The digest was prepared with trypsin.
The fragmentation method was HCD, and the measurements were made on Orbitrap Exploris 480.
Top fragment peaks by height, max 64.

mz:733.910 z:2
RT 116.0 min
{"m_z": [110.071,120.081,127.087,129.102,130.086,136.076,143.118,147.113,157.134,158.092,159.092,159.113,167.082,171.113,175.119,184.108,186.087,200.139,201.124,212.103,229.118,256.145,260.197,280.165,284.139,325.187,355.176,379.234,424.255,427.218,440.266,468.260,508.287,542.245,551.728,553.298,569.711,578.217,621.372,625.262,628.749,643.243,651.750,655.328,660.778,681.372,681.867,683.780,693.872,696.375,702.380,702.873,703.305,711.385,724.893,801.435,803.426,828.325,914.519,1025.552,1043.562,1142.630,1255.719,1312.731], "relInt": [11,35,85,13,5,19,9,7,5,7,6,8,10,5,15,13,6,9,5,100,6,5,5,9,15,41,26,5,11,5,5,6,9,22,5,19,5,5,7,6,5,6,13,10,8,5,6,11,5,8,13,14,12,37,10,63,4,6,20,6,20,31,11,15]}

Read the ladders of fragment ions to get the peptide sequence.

The precursor at m/z 733.910 with charge 2+ has a neutral mass of 1465.805 Da.

Reading from the C-terminal end, the y series starts at water plus a proton (19.018):
y1 147.113: +128.095 = K
y2 260.197: +113.084 = L/I
y 801.435: +541.238 = a gap (residues unknown)
y 914.519: +113.084 = L/I
y 1043.562: +129.043 = E
y 1142.630: +99.068 = V
y 1255.719: +113.089 = L/I
y 1312.731: +57.012 = G
Taking the last y ion from MH+ leaves 154.08 = P with the terminal +57.02

b series read N-terminus first; origin at a proton (1.007):
b2 212.103: +211.096 = a mass that would fit N + P
b3 325.187: +113.084 = L/I
b4 424.255: +99.068 = V
b5 553.298: +129.043 = E

The steps fix [Carbamidomethyl]-PGLVEL[541.238 Da]LK, where a mass stands for residues that they leave open. Read L as L or I.

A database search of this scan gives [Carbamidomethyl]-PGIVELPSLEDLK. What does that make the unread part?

The gap of 541.238 is PSLED, calculated 541.238.
Total: 1465.803 Da calculated, 1465.805 Da from the precursor.

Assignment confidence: fairly high
Fragment matches: y1 147.113; y2 260.197; y7 801.435; y8 914.519; y9 1043.562; y10 1142.630; y11 1255.719; y12 1312.731; b2 212.103; b3 325.187; b4 424.255; b5 553.298; y1-H2O 129.102; y1-NH3 130.086; y9-H2O 1025.552; a1 127.087; a2 184.108; internal GI-CO 143.118; internal GI 171.113; internal SL 201.124; internal VE 229.118; internal ELPS 427.218; internal PSLED 542.245; internal PSLEDL 655.328